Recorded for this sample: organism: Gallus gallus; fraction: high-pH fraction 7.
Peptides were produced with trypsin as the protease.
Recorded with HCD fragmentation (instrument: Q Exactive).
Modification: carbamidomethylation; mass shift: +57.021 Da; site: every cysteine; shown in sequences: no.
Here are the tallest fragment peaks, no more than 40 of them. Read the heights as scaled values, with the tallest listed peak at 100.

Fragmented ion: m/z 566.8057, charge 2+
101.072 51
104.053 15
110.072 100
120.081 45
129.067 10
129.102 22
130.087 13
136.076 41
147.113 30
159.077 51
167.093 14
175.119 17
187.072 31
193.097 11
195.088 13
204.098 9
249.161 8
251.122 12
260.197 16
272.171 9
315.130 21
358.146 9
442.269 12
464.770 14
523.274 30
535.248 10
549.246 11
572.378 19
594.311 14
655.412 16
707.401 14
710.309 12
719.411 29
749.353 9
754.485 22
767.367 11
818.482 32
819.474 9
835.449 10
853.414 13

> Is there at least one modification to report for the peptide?
Yes - oxidation on M5.

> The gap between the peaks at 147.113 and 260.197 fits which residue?
The match is leucine or isoleucine (L/I): gap 113.084, residue mass 113.084.

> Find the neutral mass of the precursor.
1131.597 Da, obtained as 2 × (m/z − 1.00728).

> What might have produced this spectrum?
DAQVM(ox)AQILK
Estimated confidence: confident, 99%

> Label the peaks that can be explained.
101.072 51 immonium Q
104.053 15 immonium M
110.072 100 ?
120.081 45 ?
129.067 10 ?
129.102 22 y1-H2O
130.087 13 y1-NH3
136.076 41 ?
147.113 30 y1
159.077 51 a2
167.093 14 ?
175.119 17 ?
187.072 31 b2
193.097 11 ?
195.088 13 ?
204.098 9 ?
249.161 8 ?
251.122 12 ?
260.197 16 y2
272.171 9 ?
315.130 21 b3
358.146 9 ?
442.269 12 ?
464.770 14 ?
523.274 30 ?
535.248 10 ?
549.246 11 ?
572.378 19 y5
594.311 14 ?
655.412 16 y6-CH4SO
707.401 14 ?
710.309 12 ?
719.411 29 y6
749.353 9 ?
754.485 22 y7-CH4SO
767.367 11 ?
818.482 32 y7
819.474 9 ?
835.449 10 ?
853.414 13 ?

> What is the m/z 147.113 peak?
The ion at m/z 147.113 is y1, corresponding to the last residue (K), charge 1+.

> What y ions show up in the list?
y1, y2, y5, y6 and y7.

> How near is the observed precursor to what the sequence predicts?
The expected m/z is 566.8052, making the error +0.9 ppm.